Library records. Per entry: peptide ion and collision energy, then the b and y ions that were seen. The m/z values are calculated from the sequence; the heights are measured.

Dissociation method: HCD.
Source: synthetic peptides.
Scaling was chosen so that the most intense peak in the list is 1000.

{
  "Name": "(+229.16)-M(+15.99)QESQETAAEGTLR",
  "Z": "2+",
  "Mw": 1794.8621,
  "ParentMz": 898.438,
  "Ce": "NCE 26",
  "mzs": [175.119, 288.203, 377.206, 389.251, 446.272, 505.264, 575.315, 634.307, 646.352, 717.389, 721.339, 818.437, 849.397, 947.479, 978.440, 1079.488, 1150.525, 1162.570, 1221.562, 1291.612, 1350.604, 1419.671, 1508.674],
  "intensities": [420, 70, 380, 20, 1000, 150, 100, 420, 140, 170, 90, 450, 130, 160, 310, 100, 160, 460, 110, 160, 470, 240, 60],
  "assignment": ["y1", "y2", "b1", "y3", "y4", "b2", "y5", "b3", "y6", "y7", "b4", "y8", "b5", "y9", "b6", "b7", "b8", "y11", "b9", "y12", "b10", "y13", "b12"]
}

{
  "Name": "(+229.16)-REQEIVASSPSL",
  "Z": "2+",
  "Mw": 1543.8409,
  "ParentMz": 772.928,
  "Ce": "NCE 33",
  "mzs": [219.134, 316.187, 386.271, 403.219, 492.787, 515.314, 528.306, 561.288, 571.822, 615.338, 660.356, 663.864, 707.380, 772.415, 773.440, 885.499, 984.568, 1055.605, 1142.637, 1229.669],
  "intensities": [90, 590, 20, 100, 150, 20, 170, 10, 160, 190, 10, 20, 110, 50, 1000, 50, 60, 70, 60, 150],
  "assignment": ["y2", "y3", "b1", "y4", "b6++", "b2", "b7++", "y6", "b8++", "b9++", "y7", "b10++", "b11++", "b4", "y8", "b5", "b6", "b7", "b8", "b9"]
}

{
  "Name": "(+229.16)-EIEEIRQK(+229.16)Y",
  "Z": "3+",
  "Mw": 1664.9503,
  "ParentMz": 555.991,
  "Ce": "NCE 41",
  "mzs": [182.081, 359.213, 412.253, 468.795, 472.297, 500.287, 533.316, 539.339, 597.838, 601.339, 654.380, 667.398, 730.382, 843.466, 1127.626],
  "intensities": [100, 480, 60, 550, 410, 70, 80, 310, 50, 790, 220, 320, 1000, 170, 60],
  "assignment": ["y1", "b1", "y4++", "y5++", "b2", "b6++", "y6++", "y2", "y7++", "b3", "y8++", "y3", "b4", "b5", "b7"]
}

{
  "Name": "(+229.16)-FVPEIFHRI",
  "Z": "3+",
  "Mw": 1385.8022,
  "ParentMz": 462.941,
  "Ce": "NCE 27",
  "mzs": [132.102, 213.135, 286.669, 288.203, 343.211, 377.239, 425.262, 456.259, 476.307, 572.330, 685.414, 702.402, 814.457, 815.486, 911.510, 962.555],
  "intensities": [20, 60, 330, 80, 150, 170, 540, 180, 930, 1000, 350, 960, 120, 280, 40, 10],
  "assignment": ["y1", "y3++", "y4++", "y2", "y5++", "b1", "y3", "y7++", "b2", "y4", "y5", "b4", "y6", "b5", "y7", "b6"]
}

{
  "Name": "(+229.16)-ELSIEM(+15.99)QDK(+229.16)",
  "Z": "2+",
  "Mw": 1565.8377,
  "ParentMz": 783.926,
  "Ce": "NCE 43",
  "mzs": [359.213, 376.276, 472.297, 491.303, 559.329, 619.361, 672.413, 801.456],
  "intensities": [1000, 840, 470, 210, 700, 140, 260, 330],
  "assignment": ["b1", "y1", "b2", "y2", "b3", "y3", "b4", "b5"]
}

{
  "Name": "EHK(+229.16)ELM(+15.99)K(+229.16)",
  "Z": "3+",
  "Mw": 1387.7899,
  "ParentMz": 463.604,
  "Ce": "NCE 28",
  "mzs": [262.159, 267.109, 312.687, 318.701, 376.276, 377.208, 383.223, 433.750, 507.268, 523.311, 561.852, 624.367, 636.395, 753.409, 765.438],
  "intensities": [109, 578, 641, 47, 797, 609, 47, 453, 109, 1000, 922, 31, 281, 47, 250],
  "assignment": ["y2++", "b2", "b3++", "y3++", "y1", "b4++", "y4++", "b5++", "b6++", "y2", "y5++", "b3", "y3", "b4", "y4"]
}

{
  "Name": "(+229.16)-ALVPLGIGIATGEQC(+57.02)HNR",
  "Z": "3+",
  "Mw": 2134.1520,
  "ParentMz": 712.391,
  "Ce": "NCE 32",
  "mzs": [175.119, 289.162, 301.207, 414.291, 426.221, 450.691, 501.215, 513.360, 536.733, 586.251, 610.413, 714.310],
  "intensities": [60, 60, 60, 300, 60, 40, 50, 1000, 40, 70, 20, 80],
  "assignment": ["y1", "y2", "b1", "b2", "y3", "y7++", "y8++", "b3", "y9++", "y4", "b4", "y5"]
}